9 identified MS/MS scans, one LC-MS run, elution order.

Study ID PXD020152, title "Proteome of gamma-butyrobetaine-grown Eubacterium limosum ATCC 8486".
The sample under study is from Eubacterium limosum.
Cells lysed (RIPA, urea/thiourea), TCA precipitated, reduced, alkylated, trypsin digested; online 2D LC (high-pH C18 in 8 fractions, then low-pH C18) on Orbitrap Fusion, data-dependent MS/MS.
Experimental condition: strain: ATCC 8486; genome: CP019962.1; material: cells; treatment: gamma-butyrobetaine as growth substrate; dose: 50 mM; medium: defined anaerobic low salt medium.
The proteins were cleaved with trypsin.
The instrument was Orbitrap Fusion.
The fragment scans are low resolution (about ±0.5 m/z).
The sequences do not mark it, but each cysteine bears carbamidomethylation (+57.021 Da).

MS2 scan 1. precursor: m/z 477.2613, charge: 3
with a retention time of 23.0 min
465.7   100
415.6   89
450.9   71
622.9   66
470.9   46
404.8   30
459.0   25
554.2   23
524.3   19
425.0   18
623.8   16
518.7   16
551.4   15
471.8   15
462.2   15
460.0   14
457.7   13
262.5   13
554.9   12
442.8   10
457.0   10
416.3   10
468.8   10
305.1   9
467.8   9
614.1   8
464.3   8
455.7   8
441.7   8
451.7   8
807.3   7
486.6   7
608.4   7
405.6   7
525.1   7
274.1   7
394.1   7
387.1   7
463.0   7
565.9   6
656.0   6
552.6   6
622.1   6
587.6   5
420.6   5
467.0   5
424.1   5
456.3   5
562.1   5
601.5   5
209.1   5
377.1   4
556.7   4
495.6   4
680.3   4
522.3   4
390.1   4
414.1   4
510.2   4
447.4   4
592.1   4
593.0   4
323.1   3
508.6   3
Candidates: {"GQHAIDGAGVHLVR": "almost certain"}
Molecular formula: C61H100N22O18; Calculated mass: 1428.7586 Da; Precursor error: +2.4 ppm; Explained intensity: 38%; Backbone bonds with an ion: 10 of 13; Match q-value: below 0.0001; Observed mass: 1428.762 Da
Labelled peaks: y12 3+ = 415.6, y12 2+ = 622.9, y8 2+ = 404.8, y11 2+ = 554.2, y4 = 524.3, y10 2+ = 518.7, y9 2+ = 462.2, y4 2+ = 262.5, b3-H2O = 305.1, b9 = 807.3, y4 isotope = 525.1, y2 = 274.1, b4 = 394.1, y3 = 387.1, b6 = 622.1, b4-NH3 = 377.1, y6 = 680.3, b11 2+ = 522.3, b3 = 323.1

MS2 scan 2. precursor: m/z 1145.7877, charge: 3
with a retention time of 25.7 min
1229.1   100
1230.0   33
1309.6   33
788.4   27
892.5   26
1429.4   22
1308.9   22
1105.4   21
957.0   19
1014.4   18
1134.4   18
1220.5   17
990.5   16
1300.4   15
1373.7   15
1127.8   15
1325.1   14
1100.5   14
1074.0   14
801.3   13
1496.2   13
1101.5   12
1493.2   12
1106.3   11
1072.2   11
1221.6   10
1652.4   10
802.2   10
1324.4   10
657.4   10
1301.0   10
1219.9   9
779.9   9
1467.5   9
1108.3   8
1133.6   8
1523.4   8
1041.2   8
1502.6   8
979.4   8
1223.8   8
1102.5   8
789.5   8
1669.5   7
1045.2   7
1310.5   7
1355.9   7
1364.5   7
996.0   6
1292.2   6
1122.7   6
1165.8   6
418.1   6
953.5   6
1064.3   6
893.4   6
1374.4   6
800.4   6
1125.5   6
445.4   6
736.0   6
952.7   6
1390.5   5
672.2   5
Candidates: {"ESSEEQECPCGDDEPESHIDDSDMPDGLKK": "almost certain"}
Molecular formula: C135H207N37O62S3; Calculated mass: 3434.3344 Da; Precursor error: +2.0 ppm; Explained intensity: 58%; Backbone bonds with an ion: 16 of 29; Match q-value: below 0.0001; Organism: Eubacterium limosum; Observed mass: 3434.341 Da
Labelled peaks: y22 2+ = 1229.1, y7 = 788.4, y16 2+ = 892.5, y23 2+ = 1308.9, y10 = 1105.4, y17 2+ = 957.0, y18 2+ = 1014.4, y11 = 1220.5, y9 = 990.5, y24 2+ = 1373.7, y20 2+ = 1100.5, y28 3+ = 1074.0, b7-H2O = 801.3, b26 2+ = 1496.2, y26-H2O 2+ = 1493.2, y10 isotope = 1106.3, y19 2+ = 1072.2, y11 isotope = 1221.6, b14 = 1652.4, b23 2+ = 1324.4, y6 = 657.4, b19 2+ = 1108.3, b13 = 1523.4, b8 = 979.4, b21 2+ = 1223.8, y7 isotope = 789.5, y24-H2O 2+ = 1364.5, b20 2+ = 1165.8, y4 = 445.4, y13 2+ = 736.0, b6-H2O = 672.2

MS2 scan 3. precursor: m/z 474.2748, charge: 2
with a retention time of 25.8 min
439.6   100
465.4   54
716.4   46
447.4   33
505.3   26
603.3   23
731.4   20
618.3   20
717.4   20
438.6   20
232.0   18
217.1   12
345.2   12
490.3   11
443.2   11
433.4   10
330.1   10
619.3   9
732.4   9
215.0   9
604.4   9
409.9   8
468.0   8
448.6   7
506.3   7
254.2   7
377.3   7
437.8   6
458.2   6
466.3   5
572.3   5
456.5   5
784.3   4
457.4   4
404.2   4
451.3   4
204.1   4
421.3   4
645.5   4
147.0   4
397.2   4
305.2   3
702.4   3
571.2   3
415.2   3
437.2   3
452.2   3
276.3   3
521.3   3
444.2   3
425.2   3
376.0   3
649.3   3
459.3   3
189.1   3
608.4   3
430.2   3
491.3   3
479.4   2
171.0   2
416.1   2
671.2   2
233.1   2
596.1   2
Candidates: {"TDLITVTGK": "almost certain"}
Molecular formula: C41H74N10O15; Calculated mass: 946.5335 Da; Precursor error: +1.6 ppm; Explained intensity: 31%; Backbone bonds with an ion: 7 of 8; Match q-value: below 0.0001; Organism: Eubacterium limosum; Observed mass: 946.535 Da
Labelled peaks: precursor-H2O 2+ = 465.4, y5 = 505.3, y7 = 731.4, y6 = 618.3, b2 = 217.1, b4 = 443.2, b3 = 330.1, y6 isotope = 619.3, y7 isotope = 732.4, y5 isotope = 506.3, y4 = 404.2, y2 = 204.1, y1 = 147.0, y3 = 305.2, b4 isotope = 444.2, b4-H2O = 425.2

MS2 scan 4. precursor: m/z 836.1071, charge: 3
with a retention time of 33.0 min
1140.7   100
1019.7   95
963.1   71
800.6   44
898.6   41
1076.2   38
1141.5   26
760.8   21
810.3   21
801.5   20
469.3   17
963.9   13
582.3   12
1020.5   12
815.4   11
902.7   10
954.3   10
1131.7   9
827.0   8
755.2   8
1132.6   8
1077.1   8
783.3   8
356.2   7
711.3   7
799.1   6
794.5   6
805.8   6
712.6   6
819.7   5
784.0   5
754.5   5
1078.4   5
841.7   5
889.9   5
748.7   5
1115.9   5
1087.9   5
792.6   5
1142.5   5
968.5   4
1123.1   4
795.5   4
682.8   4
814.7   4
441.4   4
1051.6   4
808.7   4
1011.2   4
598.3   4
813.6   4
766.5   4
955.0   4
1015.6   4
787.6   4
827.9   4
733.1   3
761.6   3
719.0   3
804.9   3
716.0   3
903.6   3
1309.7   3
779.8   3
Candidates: {"IIEIIENNQIETQEELAEHLK": "highly likely"}
Molecular formula: C109H180N28O39; Calculated mass: 2505.2962 Da; Precursor error: +1.3 ppm; Explained intensity: 55%; Backbone bonds with an ion: 7 of 20; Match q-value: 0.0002; Organism: Eubacterium limosum; Observed mass: 2505.299 Da
Labelled peaks: y19 2+ = 1140.7, y17 2+ = 1019.7, y16 2+ = 963.1, y15 2+ = 898.6, y18 2+ = 1076.2, y19 3+ or b13-H2O 2+ = 760.8, b4 = 469.3, b5 = 582.3, y16-NH3 2+ or y16-H2O 2+ = 954.3, y19-H2O 2+ = 1131.7, b3 = 356.2, b6 = 711.3, y8 = 968.5, b11 = 1309.7

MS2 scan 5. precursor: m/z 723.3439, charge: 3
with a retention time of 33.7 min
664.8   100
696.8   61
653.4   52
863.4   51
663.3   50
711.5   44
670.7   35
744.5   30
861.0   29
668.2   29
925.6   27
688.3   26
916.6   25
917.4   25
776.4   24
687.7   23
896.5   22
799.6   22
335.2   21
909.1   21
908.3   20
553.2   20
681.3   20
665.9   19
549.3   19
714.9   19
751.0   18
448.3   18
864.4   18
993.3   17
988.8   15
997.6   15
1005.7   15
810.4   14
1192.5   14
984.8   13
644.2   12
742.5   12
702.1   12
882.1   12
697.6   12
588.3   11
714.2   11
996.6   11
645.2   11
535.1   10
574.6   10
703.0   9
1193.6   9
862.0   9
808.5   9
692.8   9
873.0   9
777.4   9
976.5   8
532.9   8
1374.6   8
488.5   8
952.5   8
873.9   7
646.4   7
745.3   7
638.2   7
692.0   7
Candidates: {"SACSFDPEVAQLSINTICR": "almost certain"}
Molecular formula: C90H146N26O32S2; Calculated mass: 2167.0038 Da; Precursor error: +2.8 ppm; Explained intensity: 51%; Backbone bonds with an ion: 16 of 18; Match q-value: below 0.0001; Observed mass: 2167.010 Da
Labelled peaks: b13 2+ = 696.8, b12 2+ = 653.4, y7 = 863.4, y5 = 663.3, b14-H2O 2+ = 744.5, b16 2+ = 861.0, b6 = 668.2, y16 2+ = 925.6, y6 = 776.4, y2 = 335.2, b5 = 553.2, y4 = 549.3, y13 2+ = 751.0, y3 = 448.3, y7 isotope = 864.4, b9 = 993.3, b18 2+ = 997.6, y17 2+ = 1005.7, b15 2+ = 810.4, b11 = 1192.5, y15 2+ = 882.1, y10 2+ = 588.3, y17-H2O 2+ = 996.6, b11 isotope = 1193.6, y14 2+ = 808.5, y6 isotope = 777.4, y8 = 976.5, b10 2+ = 532.9, b13-H2O = 1374.6, y11 2+ = 638.2

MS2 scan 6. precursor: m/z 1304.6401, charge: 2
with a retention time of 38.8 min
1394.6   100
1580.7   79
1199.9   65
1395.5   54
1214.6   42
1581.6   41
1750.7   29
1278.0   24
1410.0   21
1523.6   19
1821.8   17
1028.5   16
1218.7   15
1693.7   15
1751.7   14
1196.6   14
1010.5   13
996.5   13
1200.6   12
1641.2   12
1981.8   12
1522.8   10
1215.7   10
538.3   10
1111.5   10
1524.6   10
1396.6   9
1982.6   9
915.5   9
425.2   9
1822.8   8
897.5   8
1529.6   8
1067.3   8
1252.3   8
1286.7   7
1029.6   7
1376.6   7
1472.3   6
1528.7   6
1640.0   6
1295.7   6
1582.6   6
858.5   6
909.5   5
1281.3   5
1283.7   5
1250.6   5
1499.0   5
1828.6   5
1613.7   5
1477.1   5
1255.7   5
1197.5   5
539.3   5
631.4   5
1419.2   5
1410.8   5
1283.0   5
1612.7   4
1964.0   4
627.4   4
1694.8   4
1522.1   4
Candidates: {"LSELALCAGLGEPWDSEEILSYR": "almost certain"}
Molecular formula: C115H178N28O39S; Calculated mass: 2607.2527 Da; Precursor error: +5.0 ppm; Explained intensity: 69%; Backbone bonds with an ion: 11 of 22; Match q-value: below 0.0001; Observed mass: 2607.266 Da
Labelled peaks: y11 = 1394.6, y13 = 1580.7, y11 isotope = 1395.5, b12 = 1214.6, y13 isotope = 1581.6, y15 = 1750.7, y12 = 1523.6, y16 = 1821.8, b10 = 1028.5, y14 = 1693.7, y15 isotope = 1751.7, b12-H2O = 1196.6, b10-H2O = 1010.5, y8 = 996.5, y17 = 1981.8, b12 isotope = 1215.7, y4 = 538.3, y9 = 1111.5, y12 isotope = 1524.6, y17 isotope = 1982.6, b9 = 915.5, y3 or b4-H2O = 425.2, y16 isotope = 1822.8, b9-H2O = 897.5, b11-H2O = 1067.3, b10 isotope = 1029.6, y11-H2O = 1376.6, precursor-H2O 2+ = 1295.7, b8 = 858.5, y7 = 909.5, b15 isotope = 1613.7, b12-H2O isotope = 1197.5, y4 isotope = 539.3, b15 = 1612.7, b6 = 627.4, y14 isotope = 1694.8

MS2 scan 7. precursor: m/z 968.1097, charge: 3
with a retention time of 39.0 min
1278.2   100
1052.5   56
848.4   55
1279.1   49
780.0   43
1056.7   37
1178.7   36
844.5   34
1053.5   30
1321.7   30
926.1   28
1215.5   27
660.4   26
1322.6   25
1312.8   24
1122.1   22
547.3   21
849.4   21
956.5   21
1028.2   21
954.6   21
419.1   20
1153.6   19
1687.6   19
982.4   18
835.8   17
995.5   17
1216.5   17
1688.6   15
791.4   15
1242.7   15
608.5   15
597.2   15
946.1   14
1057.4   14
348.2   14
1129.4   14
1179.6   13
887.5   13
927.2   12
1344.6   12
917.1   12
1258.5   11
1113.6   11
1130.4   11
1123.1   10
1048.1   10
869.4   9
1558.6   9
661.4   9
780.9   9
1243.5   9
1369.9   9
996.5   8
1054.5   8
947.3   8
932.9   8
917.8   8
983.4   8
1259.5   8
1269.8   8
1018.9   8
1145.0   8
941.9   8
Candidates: {"GQGPAWANSLFEDNAEYGFGMLQASNK": "almost certain"}
Molecular formula: C128H184N34O42S; Calculated mass: 2901.3028 Da; Precursor error: +1.5 ppm; Explained intensity: 77%; Backbone bonds with an ion: 15 of 26; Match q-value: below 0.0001; Organism: Eubacterium limosum; Observed mass: 2901.307 Da
Labelled peaks: b24 2+ = 1278.2, y10 = 1052.5, y8 = 848.4, b15 2+ = 780.0, b20 2+ = 1056.7, b22 2+ = 1178.7, b16 2+ = 844.5, y10 isotope = 1053.5, b25 2+ or y24-H2O 2+ = 1321.7, b17 2+ = 926.1, y11 = 1215.5, y6 = 660.4, b25-H2O 2+ = 1312.8, b21 2+ = 1122.1, y5 = 547.3, y8 isotope = 849.4, b19 2+ = 1028.2, b18 2+ = 954.6, y4 = 419.1, y21 2+ = 1153.6, b16 = 1687.6, b10 = 982.4, y9 = 995.5, y11 isotope = 1216.5, b16 isotope = 1688.6, y7 = 791.4, b23 2+ = 1242.7, y11 2+ = 608.5, b6 = 597.2, y3 = 348.2, b11 = 1129.4, y16 2+ = 887.5, y12 = 1344.6, b17-H2O 2+ = 917.1, b12 = 1258.5, b11 isotope = 1130.4, b9 = 869.4, b15 = 1558.6, y6 isotope = 661.4, y9 isotope = 996.5, b10 isotope = 983.4, b12 isotope = 1259.5, b19-H2O 2+ = 1018.9

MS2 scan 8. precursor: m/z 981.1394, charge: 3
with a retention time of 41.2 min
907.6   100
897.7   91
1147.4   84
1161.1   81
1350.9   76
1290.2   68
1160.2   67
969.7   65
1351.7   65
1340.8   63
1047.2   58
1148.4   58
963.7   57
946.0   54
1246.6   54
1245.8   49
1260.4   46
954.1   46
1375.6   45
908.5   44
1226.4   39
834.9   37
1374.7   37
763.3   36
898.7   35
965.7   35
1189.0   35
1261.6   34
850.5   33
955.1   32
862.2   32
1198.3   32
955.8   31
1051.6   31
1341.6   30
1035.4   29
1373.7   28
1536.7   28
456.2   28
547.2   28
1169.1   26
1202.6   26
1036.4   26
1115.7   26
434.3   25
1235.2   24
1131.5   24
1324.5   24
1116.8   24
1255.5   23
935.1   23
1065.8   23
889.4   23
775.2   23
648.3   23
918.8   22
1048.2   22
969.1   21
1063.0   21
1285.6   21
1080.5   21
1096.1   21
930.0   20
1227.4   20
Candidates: {"ECIAMGADEAVLLYDAALQGSDTLATSR": "almost certain"}
Molecular formula: C123H201N33O46S2; Calculated mass: 2940.3845 Da; Precursor error: +4.0 ppm; Explained intensity: 34%; Backbone bonds with an ion: 12 of 27; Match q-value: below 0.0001; Observed mass: 2940.396 Da
Labelled peaks: y17 2+ or b17 2+ = 897.7, b11 or b22 2+ = 1147.4, b25 2+ = 1290.2, b26 2+ = 1340.8, b12 = 1260.4, b18 2+ = 954.1, y7 = 763.3, b23-H2O 2+ = 1189.0, b12 isotope = 1261.6, y8 = 850.5, b16 2+ = 862.2, b23 2+ = 1198.3, y10 = 1035.4, b14 = 1536.7, b4-H2O = 456.2, y5 = 547.2, y23 2+ = 1169.1, y4 = 434.3, y11-NH3 or y22-H2O 2+ = 1131.5, y6 = 648.3, y21-H2O 2+ = 1096.1

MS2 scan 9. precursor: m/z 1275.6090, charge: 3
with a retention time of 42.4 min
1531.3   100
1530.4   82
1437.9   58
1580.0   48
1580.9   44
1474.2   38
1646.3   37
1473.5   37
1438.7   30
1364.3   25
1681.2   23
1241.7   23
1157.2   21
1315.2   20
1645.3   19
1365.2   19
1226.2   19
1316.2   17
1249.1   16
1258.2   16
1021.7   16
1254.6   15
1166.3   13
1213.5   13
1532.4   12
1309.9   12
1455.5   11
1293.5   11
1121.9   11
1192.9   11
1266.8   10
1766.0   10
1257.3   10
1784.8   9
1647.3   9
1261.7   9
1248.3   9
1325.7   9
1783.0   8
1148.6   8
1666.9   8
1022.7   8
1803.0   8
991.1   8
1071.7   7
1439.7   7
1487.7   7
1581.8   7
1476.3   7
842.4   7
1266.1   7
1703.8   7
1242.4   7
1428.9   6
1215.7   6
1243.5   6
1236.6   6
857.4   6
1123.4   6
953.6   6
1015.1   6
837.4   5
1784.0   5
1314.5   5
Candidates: {"GYDEAMVNAFVDEAATVTLDNIGDKVDEPEAVADLK": "almost certain"}
Molecular formula: C165H258N40O62S; Calculated mass: 3823.7986 Da; Precursor error: +1.7 ppm; Explained intensity: 36%; Backbone bonds with an ion: 14 of 35; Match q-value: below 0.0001; Observed mass: 3823.805 Da
Labelled peaks: y29 2+ = 1530.4, y27 2+ = 1437.9, y30 2+ = 1580.0, y28 2+ = 1473.5, y26 2+ = 1364.3, y32 2+ or b32-H2O 2+ = 1681.2, y22 2+ = 1157.2, y31 2+ = 1645.3, y19 2+ = 1021.7, y21 2+ = 1121.9, y23 2+ = 1192.9, y24 2+ = 1257.3, y34 2+ = 1803.0, y8 = 842.4, y9-H2O = 953.6, y25 2+ = 1314.5